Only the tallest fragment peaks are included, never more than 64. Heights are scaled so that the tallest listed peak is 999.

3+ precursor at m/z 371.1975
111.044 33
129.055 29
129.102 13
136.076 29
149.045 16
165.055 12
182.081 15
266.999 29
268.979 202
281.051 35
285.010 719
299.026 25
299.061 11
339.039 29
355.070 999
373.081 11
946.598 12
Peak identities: 136.076 = Y immonium; 182.081 = y1
Leading candidate: KVRNETTTY, 0.60; else none of these, 0.40

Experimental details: The sample material stems from Homo sapiens. Recorded for this sample: material: primary tumor tissue (colon); clinical group: colorectal adenocarcinoma; extract: HLA class I peptides (W6/32 immunoprecipitation). No enzymatic digestion preceded the measurement of these peptides. MS used: Orbitrap Ascend.